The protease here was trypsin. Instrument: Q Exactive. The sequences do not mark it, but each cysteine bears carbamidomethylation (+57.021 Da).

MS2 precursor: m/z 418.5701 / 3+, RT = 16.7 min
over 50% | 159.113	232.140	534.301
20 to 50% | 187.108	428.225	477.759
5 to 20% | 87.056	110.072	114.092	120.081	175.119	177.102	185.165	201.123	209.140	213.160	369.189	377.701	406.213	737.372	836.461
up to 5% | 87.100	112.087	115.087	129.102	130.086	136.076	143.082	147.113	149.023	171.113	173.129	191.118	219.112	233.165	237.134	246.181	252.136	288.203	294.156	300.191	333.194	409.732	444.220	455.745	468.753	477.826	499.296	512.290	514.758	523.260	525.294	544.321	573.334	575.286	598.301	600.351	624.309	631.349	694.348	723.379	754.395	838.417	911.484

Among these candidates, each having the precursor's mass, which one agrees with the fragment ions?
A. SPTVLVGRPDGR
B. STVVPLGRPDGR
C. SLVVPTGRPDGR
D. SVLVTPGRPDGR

It's D: SVLVTPGRPDGR. Match counts for b and y ions: 3 for A, 3 for B, 7 for C and 10 for D.

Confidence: near certain
Peak annotations: 112.09 [imm. R-NH3]; 159.11 [a2]; 173.13 [int. VT-CO]; 175.12 [y1]; 185.17 [int. VL-CO]; 187.11 [b2]; 201.12 [int. VT]; 213.16 [int. VL]; 232.14 [y2]; 300.19 [b3]; 369.19 [y7-NH3^2+]; 377.70 [y7^2+]; 428.23 [y8^2+]; 444.22 [y4]; 468.75 [y9-H2O^2+]; 477.76 [y9^2+]; 523.26 [int. PGRPD]; 525.29 [y10-H2O^2+]; 534.30 [y10^2+]; 737.37 [y7-NH3]; 754.40 [y7]; 838.42 [y8-NH3]